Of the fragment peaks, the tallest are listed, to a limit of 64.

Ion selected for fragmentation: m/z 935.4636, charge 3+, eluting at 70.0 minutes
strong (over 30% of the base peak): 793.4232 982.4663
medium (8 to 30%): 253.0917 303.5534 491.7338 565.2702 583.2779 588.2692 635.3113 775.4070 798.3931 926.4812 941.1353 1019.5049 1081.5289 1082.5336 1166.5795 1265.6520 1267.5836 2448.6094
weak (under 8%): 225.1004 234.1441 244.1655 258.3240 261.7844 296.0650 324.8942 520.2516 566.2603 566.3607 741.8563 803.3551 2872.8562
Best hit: HSSASLPLPEFVDNTQVPSYC[Propionamide]LNSK (prob. 0.90)
Modified residues: propionamide on C21
Mass error: +7.2 ppm
Intensity explained: 67%
Protein's organism: Bos taurus
Neutral mass: 2803.369 Da
Labelled peaks:
- b2+, 225.1004
- y2+, 234.1441
- y8++, 491.7338
- b6-H2O+, 565.2702
- b6+, 583.2779
- y5+, 635.3113
- b8-H2O+, 775.4070
- b8+, 793.4232
- y6+, 798.3931
- y8+, 982.4663
- b10+, 1019.5049
- y9+, 1081.5289
- y9+ isotope, 1082.5336
- b11+, 1166.5795
- b12+, 1265.6520

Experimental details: Organism of origin: Bos taurus. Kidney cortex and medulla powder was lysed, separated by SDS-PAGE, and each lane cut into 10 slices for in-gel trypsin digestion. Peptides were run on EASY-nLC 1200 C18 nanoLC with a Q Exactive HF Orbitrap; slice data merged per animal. The sample: strain: German Holstein; material: kidney cortex and medulla; medium: total mixed ration, 15% crude protein. Proteolysis was carried out with trypsin. Instrument: Q Exactive HF.